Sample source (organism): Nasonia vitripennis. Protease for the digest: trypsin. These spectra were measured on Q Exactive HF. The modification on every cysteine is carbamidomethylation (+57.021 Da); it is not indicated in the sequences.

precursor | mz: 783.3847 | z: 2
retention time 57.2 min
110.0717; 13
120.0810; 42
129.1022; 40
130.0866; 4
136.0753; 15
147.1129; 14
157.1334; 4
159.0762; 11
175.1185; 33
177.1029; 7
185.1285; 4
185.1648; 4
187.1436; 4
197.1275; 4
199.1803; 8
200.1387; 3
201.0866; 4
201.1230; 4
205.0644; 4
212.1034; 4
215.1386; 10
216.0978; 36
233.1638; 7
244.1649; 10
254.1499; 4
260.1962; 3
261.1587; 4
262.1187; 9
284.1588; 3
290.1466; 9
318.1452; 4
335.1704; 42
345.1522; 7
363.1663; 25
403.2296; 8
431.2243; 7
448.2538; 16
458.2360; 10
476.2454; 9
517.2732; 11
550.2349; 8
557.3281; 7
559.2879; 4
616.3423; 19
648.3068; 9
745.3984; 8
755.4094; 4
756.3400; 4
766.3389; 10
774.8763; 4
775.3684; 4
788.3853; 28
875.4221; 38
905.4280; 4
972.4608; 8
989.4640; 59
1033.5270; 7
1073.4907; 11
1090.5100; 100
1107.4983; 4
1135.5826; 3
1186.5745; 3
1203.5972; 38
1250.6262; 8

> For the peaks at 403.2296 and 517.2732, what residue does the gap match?
The separation is 114.0436, consistent with asparagine (N) at residue mass 114.0429.

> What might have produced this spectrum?
TGGFLTNSGDVNLDR
Probability correct: 0.99
Competing matches: none

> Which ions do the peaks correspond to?
120.08: imm. F, 159.08: b2, 175.12: y1, 187.14: int. LT-CO, 197.13: int. LT-H2O, 215.14: int. LT, 216.10: b3, 233.16: int. FL-CO, 261.16: int. FL, 262.12: int. GGF, 290.15: y2, 335.17: a4, 345.15: b4-H2O, 363.17: b4, 403.23: y3, 448.25: a5, 458.24: b5-H2O, 476.25: b5, 517.27: y4, 559.29: b6-H2O, 616.34: y5, 788.39: y7, 875.42: y8, 989.46: y9, 1073.49: y10-NH3, 1090.51: y10, 1186.57: y11-NH3, 1203.60: y11

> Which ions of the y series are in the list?
y1, y2, y3, y4, y5, y7, y8, y9, y10 and y11.